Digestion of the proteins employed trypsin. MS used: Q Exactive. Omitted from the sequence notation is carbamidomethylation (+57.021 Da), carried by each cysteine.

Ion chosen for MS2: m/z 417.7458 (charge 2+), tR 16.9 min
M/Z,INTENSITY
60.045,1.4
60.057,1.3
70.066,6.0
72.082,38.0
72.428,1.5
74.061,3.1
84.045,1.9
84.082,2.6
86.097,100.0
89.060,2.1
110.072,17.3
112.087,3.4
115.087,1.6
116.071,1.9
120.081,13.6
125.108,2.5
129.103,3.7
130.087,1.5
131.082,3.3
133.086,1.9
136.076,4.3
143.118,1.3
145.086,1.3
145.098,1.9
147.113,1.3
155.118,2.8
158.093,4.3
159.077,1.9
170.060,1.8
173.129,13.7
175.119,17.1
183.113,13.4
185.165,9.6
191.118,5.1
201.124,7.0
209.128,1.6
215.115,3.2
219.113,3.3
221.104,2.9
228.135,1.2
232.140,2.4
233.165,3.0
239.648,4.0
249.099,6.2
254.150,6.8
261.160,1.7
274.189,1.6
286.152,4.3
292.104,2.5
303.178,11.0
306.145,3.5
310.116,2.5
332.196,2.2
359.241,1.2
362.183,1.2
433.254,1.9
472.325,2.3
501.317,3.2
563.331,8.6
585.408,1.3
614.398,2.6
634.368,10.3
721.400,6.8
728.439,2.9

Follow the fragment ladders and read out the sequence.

The precursor at m/z 417.7458 with charge 2+ has a neutral mass of 833.477 Da.

Stepping through the y ions from the C-terminus, beginning from water plus a proton (19.018):
y1 175.119: +156.101 = R
y2 232.140: +57.021 = G
y3 303.178: +71.038 = A
y5 563.331: +260.153 = maybe F + L/I; order not shown
y6 634.368: +71.037 = A
y7 721.400: +87.032 = S
From the last y ion to the whole peptide (MH+): 113.08 = L/I

Result: LSA(260.153 Da)AGR, incomplete where a mass is shown. Read L as L or I.

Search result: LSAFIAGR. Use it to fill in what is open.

FI weighs 260.152, for the gap of 260.153.
Whole peptide: calculated 833.476 Da, measured 833.477.

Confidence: 99%
Ions assigned:
175.119 y1
232.140 y2
303.178 y3
563.331 y5
634.368 y6
721.400 y7
201.124 b2
158.093 y1-NH3
215.115 y2-NH3
286.152 y3-NH3
183.113 b2-H2O
254.150 b3-H2O
173.129 a2
131.082 SA-CO internal
159.077 SA internal
191.118 AF-CO internal
219.113 AF internal
233.165 FI-CO internal
261.160 FI internal
306.145 SAF internal
332.196 AFI internal
60.045 S immonium
86.097 L/I immonium
112.087 R-NH3 immonium
120.081 F immonium